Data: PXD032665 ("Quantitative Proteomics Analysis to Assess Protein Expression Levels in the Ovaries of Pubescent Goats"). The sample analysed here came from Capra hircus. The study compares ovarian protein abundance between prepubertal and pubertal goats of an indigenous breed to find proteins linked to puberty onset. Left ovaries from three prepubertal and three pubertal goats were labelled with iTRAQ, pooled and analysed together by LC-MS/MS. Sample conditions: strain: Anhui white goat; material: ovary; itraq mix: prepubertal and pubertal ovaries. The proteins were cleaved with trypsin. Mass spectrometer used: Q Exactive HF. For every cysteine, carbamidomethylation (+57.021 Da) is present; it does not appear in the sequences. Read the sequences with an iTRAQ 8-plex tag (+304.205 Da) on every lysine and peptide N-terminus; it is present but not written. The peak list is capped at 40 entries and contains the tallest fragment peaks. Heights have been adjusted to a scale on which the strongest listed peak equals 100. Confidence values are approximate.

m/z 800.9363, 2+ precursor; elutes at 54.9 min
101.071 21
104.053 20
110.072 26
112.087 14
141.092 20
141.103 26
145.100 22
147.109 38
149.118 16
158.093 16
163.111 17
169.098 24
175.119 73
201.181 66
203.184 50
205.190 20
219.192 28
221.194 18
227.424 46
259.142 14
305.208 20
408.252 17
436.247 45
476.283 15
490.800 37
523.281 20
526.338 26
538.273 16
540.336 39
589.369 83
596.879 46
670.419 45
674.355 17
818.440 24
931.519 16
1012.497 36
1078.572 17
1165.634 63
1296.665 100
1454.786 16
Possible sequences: {"MSFLNDLTVTR": 0.99}
Modified residues: only the fixed ones
Calculated monoisotopic mass: 1599.8597 Da
Error: -1.1 ppm
Cleavages seen: 7 of 10
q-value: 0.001
Measured neutral mass: 1599.858 Da
Interpreted peaks:
mz,ion
104.053,imm. M
112.087,imm. R-NH3
158.093,y1-NH3+
175.119,y1+
259.142,y2-NH3+
408.252,a1+
436.247,b1+
476.283,y4+
523.281,b2+
589.369,y5+
818.440,y7+
931.519,y8+
1012.497,b6+
1078.572,y9+
1165.634,y10+